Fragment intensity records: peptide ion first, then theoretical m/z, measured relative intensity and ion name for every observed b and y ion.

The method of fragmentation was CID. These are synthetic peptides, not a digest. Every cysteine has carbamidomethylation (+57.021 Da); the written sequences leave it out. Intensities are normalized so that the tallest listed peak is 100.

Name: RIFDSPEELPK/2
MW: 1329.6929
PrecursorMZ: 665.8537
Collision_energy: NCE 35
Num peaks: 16
244.166 36 y2
357.250 10 y3
417.261 2 b3
486.292 13 y4
487.733 3 b8(2+)
532.288 97 b4
544.275 2 b9(2+)
619.320 11 b5
712.388 3 y6
799.420 80 y7
845.415 22 b7
914.447 1 y8
974.458 47 b8
1061.515 1 y9
1087.542 100 b9
1174.599 3 y10

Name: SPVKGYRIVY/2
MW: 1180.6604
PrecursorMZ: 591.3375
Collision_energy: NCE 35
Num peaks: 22
182.081 1 y1
185.092 4 b2
235.142 1 b5(2+)
281.150 2 y2
284.160 13 b3
394.724 8 b7(2+)
412.255 7 b4
449.761 14 y7(2+)
451.266 10 b8(2+)
469.277 5 b5
499.295 14 y8(2+)
500.801 67 b9(2+)
547.821 20 y9(2+)
550.335 6 y4
632.340 2 b6
713.398 11 y5
770.420 100 y6
788.441 3 b7
898.515 39 y7
901.525 3 b8
997.583 8 y8
1000.594 4 b9

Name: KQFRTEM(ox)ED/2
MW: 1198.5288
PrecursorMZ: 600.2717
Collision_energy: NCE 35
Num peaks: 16
257.161 4 b2
263.087 3 y2
395.714 3 b6(2+)
404.229 4 b3
410.123 16 y3
469.232 12 b7(2+)
533.753 100 b8(2+)
536.224 18 y8(2+)
560.330 38 b4
640.213 7 y5
661.378 1 b5
790.421 23 b6
796.314 12 y6
937.456 4 b7
943.383 51 y7
1071.441 68 y8

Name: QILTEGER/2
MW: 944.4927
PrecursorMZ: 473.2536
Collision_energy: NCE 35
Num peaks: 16
175.119 43 y1
242.150 20 b2
245.616 4 y4(2+)
296.140 3 y5(2+)
304.162 42 y2
352.682 48 y6(2+)
355.234 9 b3
361.183 80 y3
409.224 41 y7(2+)
456.282 20 b4
490.226 79 y4
591.273 100 y5
642.346 16 b6
704.357 64 y6
771.388 26 b7
817.441 26 y7

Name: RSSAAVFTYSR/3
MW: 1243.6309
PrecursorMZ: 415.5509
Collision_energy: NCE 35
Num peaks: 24
175.119 11 y1
201.608 4 b4(2+)
213.111 2 y3(2+)
237.127 5 b5(2+)
244.140 2 b2
262.151 10 y2
263.635 15 y4(2+)
286.661 27 b6(2+)
331.172 3 b3
337.169 68 y5(2+)
360.195 44 b7(2+)
386.703 11 y6(2+)
402.210 23 b4
425.214 48 y3
457.740 3 y8(2+)
473.247 100 b5
492.251 9 b9(2+)
501.256 5 y9(2+)
526.262 49 y4
535.767 18 b10(2+)
544.772 2 y10(2+)
572.315 88 b6
673.330 36 y5
719.383 13 b7

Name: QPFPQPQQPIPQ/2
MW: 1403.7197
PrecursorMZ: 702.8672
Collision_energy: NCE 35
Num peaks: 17
226.119 4 b2
244.129 52 y2
357.213 2 y3
373.187 3 b3
454.266 9 y4
470.240 2 b4
582.325 5 y5
598.298 12 b5
807.436 8 y7
823.410 4 b7
935.495 1 y8
951.468 15 b8
1032.547 3 y9
1048.521 2 b9
1161.605 100 b10
1179.616 2 y10
1258.658 8 b11

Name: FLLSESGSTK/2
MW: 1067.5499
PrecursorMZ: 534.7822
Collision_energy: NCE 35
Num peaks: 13
261.160 40 b2
374.244 11 b3
392.214 3 y4
404.706 4 y8(2+)
461.276 4 b4
479.246 8 y5
590.318 3 b5
608.289 8 y6
677.350 2 b6
695.321 42 y7
808.405 100 y8
921.489 3 y9
922.452 1 b9

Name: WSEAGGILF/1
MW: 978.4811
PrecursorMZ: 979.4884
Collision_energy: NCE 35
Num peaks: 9
449.276 2 y4
474.198 4 b4
506.297 3 y5
531.220 4 b5
577.334 11 y6
588.241 15 b6
701.325 92 b7
706.377 13 y7
814.409 100 b8

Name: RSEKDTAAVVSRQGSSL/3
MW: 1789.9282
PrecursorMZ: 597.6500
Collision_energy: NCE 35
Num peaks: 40
219.134 8 y2
244.140 8 b2
306.166 6 y3
308.656 6 b5(2+)
324.177 4 y6(2+)
359.180 13 b6(2+)
363.187 6 y4
367.693 4 y7(2+)
373.183 8 b3
394.698 25 b7(2+)
417.227 9 y8(2+)
430.217 30 b8(2+)
466.762 36 y9(2+)
479.751 81 b9(2+)
491.246 23 y5
501.278 21 b4
502.280 11 y10(2+)
529.285 62 b10(2+)
537.799 9 y11(2+)
572.801 26 b11(2+)
588.323 64 y12(2+)
616.305 23 b5
645.836 8 y13(2+)
647.347 21 y6
650.852 49 b12(2+)
709.884 13 y14(2+)
714.881 23 b13(2+)
717.353 30 b6
734.379 100 y7
743.392 36 b14(2+)
774.405 17 y15(2+)
786.908 41 b15(2+)
788.390 11 b7
817.921 30 y16(2+)
830.424 55 b16(2+)
833.448 89 y8
859.427 11 b8
932.516 51 y9
958.495 9 b9
1003.553 11 y10

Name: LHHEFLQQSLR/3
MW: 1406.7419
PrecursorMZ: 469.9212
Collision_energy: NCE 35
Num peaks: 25
175.119 5 y1
251.150 5 b2
252.150 3 y4(2+)
259.130 2 b4(2+)
288.203 6 y2
316.180 7 y5(2+)
332.664 14 b5(2+)
372.722 12 y6(2+)
375.235 50 y3
388.209 4 b3
389.206 47 b6(2+)
446.256 5 y7(2+)
453.235 100 b7(2+)
503.294 69 y4
510.777 2 y8(2+)
517.252 26 b4
560.780 5 b9(2+)
579.307 8 y9(2+)
617.322 2 b10(2+)
631.352 37 y5
647.836 5 y10(2+)
664.320 20 b5
744.436 5 y6
777.404 17 b6
905.463 3 b7

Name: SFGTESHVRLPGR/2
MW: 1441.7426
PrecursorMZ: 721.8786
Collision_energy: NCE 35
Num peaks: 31
232.140 1 y2
235.108 4 b2
292.129 2 b3
329.193 36 y3
373.659 2 b7(2+)
393.177 3 b4
417.756 10 y7(2+)
423.193 3 b8(2+)
442.277 39 y4
461.272 100 y8(2+)
501.244 6 b9(2+)
522.219 6 b5
525.794 6 y9(2+)
557.786 11 b10(2+)
576.318 10 y10(2+)
598.378 14 y5
604.828 13 y11(2+)
606.312 6 b11(2+)
609.251 6 b6
634.823 9 b12(2+)
678.363 33 y12(2+)
697.447 13 y6
746.310 10 b7
834.506 3 y7
845.379 15 b8
921.538 5 y8
1001.480 30 b9
1050.580 2 y9
1114.564 32 b10
1208.649 1 y11
1268.638 19 b12